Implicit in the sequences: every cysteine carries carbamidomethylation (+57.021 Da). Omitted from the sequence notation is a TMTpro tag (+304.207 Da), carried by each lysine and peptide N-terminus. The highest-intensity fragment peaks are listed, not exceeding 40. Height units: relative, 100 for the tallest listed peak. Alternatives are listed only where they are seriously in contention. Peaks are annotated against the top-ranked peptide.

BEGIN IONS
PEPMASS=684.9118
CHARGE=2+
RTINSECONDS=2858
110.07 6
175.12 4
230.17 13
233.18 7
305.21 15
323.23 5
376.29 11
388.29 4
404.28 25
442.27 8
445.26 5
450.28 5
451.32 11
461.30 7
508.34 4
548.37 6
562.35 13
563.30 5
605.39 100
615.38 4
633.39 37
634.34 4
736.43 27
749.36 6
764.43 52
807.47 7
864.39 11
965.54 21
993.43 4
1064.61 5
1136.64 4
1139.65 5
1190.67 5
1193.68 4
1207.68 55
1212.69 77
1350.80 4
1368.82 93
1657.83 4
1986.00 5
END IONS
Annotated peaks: {"605.39": "y3", "1368.82": "p", "764.43": "b5", "633.39": "b4", "736.43": "y4", "404.28": "b1", "965.54": "y7", "305.21": "whole tag", "562.35": "b3", "376.29": "a1", "451.32": "y1", "807.47": "y5", "461.30": "b2", "615.38": "b4-H2O", "508.34": "y2"}
Rank 1: VGTAMPGK
Confidence: confident
Modifications: only the fixed ones
Theoretical neutral mass: 1367.8092 Da
Precursor mass error: -0.1 ppm
Explained intensity: 62%
Backbone bonds with an ion: 7 of 7
Protein match: 1,4-alpha-glucan branching enzyme (Gbe1, A0A0G2JTB2)
Residues: 663-670
Neutral mass: 1367.809 Da
Order taken from the database: none

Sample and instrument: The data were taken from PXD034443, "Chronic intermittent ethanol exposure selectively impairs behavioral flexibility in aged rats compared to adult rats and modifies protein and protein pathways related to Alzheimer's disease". Derived from Rattus norvegicus. The sample: material: hippocampus; time: young adult (8 weeks old at start); tmt mix: ethanol gavage and water gavage rats; fraction: 13. The digest was prepared with trypsin. These spectra were measured on Q Exactive HF.